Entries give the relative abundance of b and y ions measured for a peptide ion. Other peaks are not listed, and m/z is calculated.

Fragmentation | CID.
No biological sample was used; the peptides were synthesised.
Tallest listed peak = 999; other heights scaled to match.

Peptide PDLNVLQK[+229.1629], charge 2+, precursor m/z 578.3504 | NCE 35
1058.64 10 (y7); 943.61 40 (y6); 830.53 140 (y5); 780.43 90 (b7); 716.49 170 (y4); 652.37 170 (b6); 617.42 999 (y3); 539.28 380 (b5); 504.33 619 (y2); 472.31 20 (y6(2+));
440.21 150 (b4); 376.28 380 (y1); 326.17 80 (b3); 213.09 70 (b2)

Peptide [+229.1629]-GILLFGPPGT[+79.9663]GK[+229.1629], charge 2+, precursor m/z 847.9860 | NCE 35
1319.70 50 (b11); 1295.70 70 (y10); 1262.67 30 (b10); 1182.61 90 (y9); 1081.66 60 (b9); 1069.53 170 (y8); 1024.64 20 (b8); 927.59 60 (b7); 922.46 270 (y7); 865.44 200 (y6);
830.53 999 (b6); 773.51 749 (b5); 768.39 220 (y5); 704.89 180 (y11(2+)); 671.33 50 (y4); 648.35 20 (y10(2+)); 626.44 480 (b4); 614.31 10 (y3); 513.36 290 (b3); 433.30 599 (y2);
400.28 140 (b2); 376.28 360 (y1); 287.19 30 (b1)

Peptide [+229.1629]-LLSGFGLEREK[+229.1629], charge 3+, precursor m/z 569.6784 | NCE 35
1251.69 10 (y9); 1164.66 10 (y8); 1046.61 170 (b8); 960.57 20 (y6); 917.57 150 (b7); 804.48 490 (b6); 790.46 50 (y4); 747.46 150 (b5); 682.89 999 (y10(2+)); 666.38 190 (b10(2+));
661.42 40 (y3); 626.35 430 (y9(2+)); 601.86 200 (b9(2+)); 600.39 240 (b4); 582.83 120 (y8(2+)); 554.32 90 (y7(2+)); 543.37 90 (b3); 505.32 420 (y2); 480.79 60 (y6(2+)); 456.34 160 (b2);
452.28 20 (y5(2+)); 395.73 20 (y4(2+)); 376.28 350 (y1); 343.25 230 (b1); 331.21 400 (y3(2+)); 188.64 30 (y1(2+))

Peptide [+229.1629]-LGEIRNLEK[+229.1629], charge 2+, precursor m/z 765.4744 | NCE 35
1187.69 270 (y8); 1154.67 769 (b8); 1130.67 70 (y7); 1025.63 110 (b7); 1001.63 609 (y6); 912.55 110 (b6); 888.55 80 (y5); 798.50 200 (b5); 732.45 649 (y4); 642.40 130 (b4);
618.40 210 (y3); 594.35 80 (y8(2+)); 577.84 440 (b8(2+)); 565.84 20 (y7(2+)); 529.32 659 (b3); 513.32 50 (b7(2+)); 505.32 170 (y2); 501.32 999 (y6(2+)); 456.78 50 (b6(2+)); 444.78 20 (y5(2+));
400.28 130 (b2); 376.28 689 (y1); 343.25 170 (b1)

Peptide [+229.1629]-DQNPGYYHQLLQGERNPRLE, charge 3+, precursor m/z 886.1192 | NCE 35
1872.91 32 (b14); 1686.84 11 (b12); 1558.79 21 (b11); 1452.79 11 (y12); 1445.70 21 (b10); 1332.62 32 (b9); 1324.73 21 (y11); 1255.15 21 (b19(2+)); 1211.65 43 (y10); 1204.56 140 (b8);
1198.61 21 (b18(2+)); 1156.58 784 (y19(2+)); 1120.56 97 (b17(2+)); 1098.57 32 (y9); 1092.55 333 (y18(2+)); 1072.03 247 (b16(2+)); 1067.50 462 (b7); 1035.53 999 (y17(2+)); 1015.01 140 (b15(2+)); 987.00 86 (y16(2+));
970.51 86 (y8); 958.49 75 (y15(2+)); 936.96 290 (b14(2+)); 913.48 21 (y7); 904.44 311 (b6); 876.96 140 (y14(2+)); 872.44 43 (b13(2+)); 843.93 870 (b12(2+)); 795.43 118 (y13(2+)); 784.44 247 (y6);
779.90 236 (b11(2+)); 741.37 225 (b5); 726.90 97 (y12(2+)); 723.35 355 (b10(2+)); 684.35 43 (b4); 666.81 698 (b9(2+)); 662.87 32 (y11(2+)); 628.34 140 (y5); 606.33 43 (y10(2+)); 602.78 150 (b8(2+));
587.30 387 (b3); 549.79 11 (y9(2+)); 514.30 193 (y4); 485.76 21 (y8(2+)); 473.26 118 (b2); 457.25 21 (y7(2+)); 417.25 21 (y3); 392.72 118 (y6(2+)); 345.20 301 (b1)

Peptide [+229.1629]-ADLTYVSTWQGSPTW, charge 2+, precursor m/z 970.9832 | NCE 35
1538.77 859 (b12); 1451.74 80 (b11); 1412.65 20 (y12); 1394.72 410 (b10); 1311.60 80 (y11); 1266.66 370 (b9); 1148.54 210 (y10); 1080.58 270 (b8); 1049.47 639 (y9); 979.53 140 (b7);
892.50 999 (b6); 861.39 350 (y7); 793.43 250 (b5); 675.31 270 (y6); 630.37 140 (b4); 547.25 130 (y5); 529.32 140 (b3); 490.23 50 (y4); 416.23 30 (b2); 403.20 450 (y3);
306.14 20 (y2); 301.21 20 (b1)

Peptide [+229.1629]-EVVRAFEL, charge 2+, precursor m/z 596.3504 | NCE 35
1060.60 10 (b7); 931.56 20 (b6); 833.49 170 (y7); 734.42 70 (y6); 713.45 10 (b4); 635.35 30 (y5); 557.35 120 (b3); 530.80 999 (b7(2+)); 466.28 130 (b6(2+)); 458.28 110 (b2);
392.75 50 (b5(2+)); 359.21 130 (b1); 357.23 190 (b4(2+)); 261.14 10 (y2)

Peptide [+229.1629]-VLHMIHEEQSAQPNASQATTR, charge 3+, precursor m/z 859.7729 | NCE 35
1632.84 10 (b12); 1617.75 20 (y15); 1504.78 10 (b11); 1488.70 40 (y14); 1359.66 40 (y13); 1346.71 20 (b9); 1231.60 100 (y12); 1218.65 30 (b8); 1202.10 40 (b20(2+)); 1151.58 30 (b19(2+));
1144.57 130 (y11); 1125.04 20 (y20(2+)); 1101.05 30 (b18(2+)); 1089.61 30 (b7); 1073.53 180 (y10); 1068.50 30 (y19(2+)); 1065.53 20 (b17(2+)); 1001.50 20 (b16(2+)); 999.97 10 (y18(2+)); 960.57 80 (b6);
957.99 70 (b15(2+)); 945.47 989 (y9); 934.45 10 (y17(2+)); 922.47 40 (b14(2+)); 877.91 70 (y16(2+)); 848.42 40 (y8); 823.51 210 (b5); 816.92 999 (b12(2+)); 809.38 60 (y15(2+)); 752.89 200 (b11(2+));
744.86 80 (y14(2+)); 734.38 50 (y7); 717.37 160 (b10(2+)); 710.42 80 (b4); 680.33 20 (y13(2+)); 673.86 340 (b9(2+)); 663.34 90 (y6); 616.30 10 (y12(2+)); 609.83 160 (b8(2+)); 579.38 70 (b3);
576.31 20 (y5); 545.31 110 (b7(2+)); 537.27 10 (y10(2+)); 480.79 70 (b6(2+)); 473.24 60 (y9(2+)); 448.25 30 (y4); 442.32 40 (b2); 412.26 20 (b5(2+)); 377.21 40 (y3); 355.71 20 (b4(2+))